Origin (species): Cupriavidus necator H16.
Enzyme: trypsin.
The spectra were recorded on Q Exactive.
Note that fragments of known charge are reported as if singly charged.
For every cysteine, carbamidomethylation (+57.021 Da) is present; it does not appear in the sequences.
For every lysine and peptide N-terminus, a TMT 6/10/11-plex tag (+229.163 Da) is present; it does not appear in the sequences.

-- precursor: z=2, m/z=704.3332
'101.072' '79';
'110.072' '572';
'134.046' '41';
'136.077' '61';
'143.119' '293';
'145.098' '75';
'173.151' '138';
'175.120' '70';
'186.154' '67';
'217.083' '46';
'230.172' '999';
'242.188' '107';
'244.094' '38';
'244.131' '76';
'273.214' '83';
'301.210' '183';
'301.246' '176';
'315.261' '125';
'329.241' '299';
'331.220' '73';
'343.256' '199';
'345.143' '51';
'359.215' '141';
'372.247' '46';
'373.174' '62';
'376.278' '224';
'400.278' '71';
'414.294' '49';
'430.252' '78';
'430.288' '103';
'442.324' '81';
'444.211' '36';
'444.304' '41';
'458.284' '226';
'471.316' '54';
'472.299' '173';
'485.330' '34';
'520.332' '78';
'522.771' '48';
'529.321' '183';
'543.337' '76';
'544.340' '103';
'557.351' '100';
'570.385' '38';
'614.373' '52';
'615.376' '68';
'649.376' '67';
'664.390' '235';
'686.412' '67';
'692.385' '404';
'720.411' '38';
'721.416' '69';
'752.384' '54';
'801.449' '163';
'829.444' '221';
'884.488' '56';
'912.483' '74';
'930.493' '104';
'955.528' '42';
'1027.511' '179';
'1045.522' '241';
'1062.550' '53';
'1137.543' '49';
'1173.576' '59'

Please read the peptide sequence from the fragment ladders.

Given a precursor m/z of 704.3332 and a charge of 2+, the neutral mass equals 1406.652 Da.

b series, read from the N-terminus, beginning at a proton (1.007):
b1 343.256: +342.249 = L/I with the terminal +229.16
b2 472.299: +129.043 = E
b3 529.321: +57.022 = G
b4 692.385: +163.064 = Y
b5 829.444: +137.059 = H
b6 930.493: +101.049 = T
b7 1045.522: +115.029 = D
b8 1173.576: +128.054 = Q
From the last b ion up to MH+ less water: 216.07 = possibly D + T, or E + S (order not shown)

Putting the steps together: LEGYHTDQ{216.07}. This is not a full sequence. Read L as L or I.

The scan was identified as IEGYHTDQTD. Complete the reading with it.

216.07 Da is TD, whose residues add up to 216.075.
Its calculated mass is 1406.652 Da, and the precursor gives 1406.652.

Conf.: 0.99
Fragment matches:
imm. Q 101.07
imm. H 110.07
y1 134.05
imm. Y 136.08
y2-H2O 217.08
tag ion 230.17
a1 315.26
b1 343.26
y3-H2O 345.14
a2 444.30
b2 472.30
b3 529.32
a4 664.39
b4 692.39
a5 801.45
b5 829.44
b6-H2O 912.48
b6 930.49
b7-H2O 1027.51
b7 1045.52
b8 1173.58